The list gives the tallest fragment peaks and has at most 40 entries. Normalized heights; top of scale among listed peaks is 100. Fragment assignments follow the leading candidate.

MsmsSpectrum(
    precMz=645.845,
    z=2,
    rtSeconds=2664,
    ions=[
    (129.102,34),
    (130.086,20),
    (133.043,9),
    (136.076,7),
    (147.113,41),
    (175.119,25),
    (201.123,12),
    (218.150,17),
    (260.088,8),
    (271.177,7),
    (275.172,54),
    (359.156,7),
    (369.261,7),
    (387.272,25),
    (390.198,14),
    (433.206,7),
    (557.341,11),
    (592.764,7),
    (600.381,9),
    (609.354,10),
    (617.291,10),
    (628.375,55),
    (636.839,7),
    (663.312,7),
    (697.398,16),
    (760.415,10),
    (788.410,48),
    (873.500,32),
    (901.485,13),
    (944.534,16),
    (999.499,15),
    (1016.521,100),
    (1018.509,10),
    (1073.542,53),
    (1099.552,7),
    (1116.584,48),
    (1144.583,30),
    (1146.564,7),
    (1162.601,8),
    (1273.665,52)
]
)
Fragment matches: [(147.113, "y1+ +K"), (218.150, "y2+ +A"), (275.172, "y3+ +G"), (390.198, "y4+ +D"), (663.312, "y6+ +C[Carbamidomethyl]L"), (369.261, "b3+ +RIV"), (557.341, "b5+ +ST"), (628.375, "b6+ +A"), (788.410, "b7+ +C[Carbamidomethyl]"), (901.485, "b8+ +L"), (1016.521, "b9+ +D"), (1073.542, "b10+ +G"), (1144.583, "b11+ +A"), (129.102, "y1-H2O+"), (130.086, "y1-NH3+"), (201.123, "y2-NH3+"), (999.499, "b9-NH3+"), (600.381, "a6+"), (760.415, "a7+"), (873.500, "a8+"), (1116.584, "a11+"), (636.839, "precursor-H2O++"), (133.043, "C(cam) immonium")]
Best hit: RIVSTAC[Carbamidomethyl]LDGAK
Confidence: 99%
Chemical formula: C53H95N17O18S
Theoretical neutral mass: 1289.6762 Da
Bonds covered: 8 of 11
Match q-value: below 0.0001
From protein: Uncharacterized protein (g.19874, A0A1B6FZZ3)
Precursor neutral mass: 1289.675 Da

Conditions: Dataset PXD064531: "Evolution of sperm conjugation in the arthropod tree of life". Conditions of this sample: organism: Cuerna striata; material: spermatostyles (pooled from several males); extract: SDS-PAGE gel slice, in-gel tryptic digest; fraction: gel slice 4. Cleaved with trypsin. Data were collected on Orbitrap Fusion Lumos.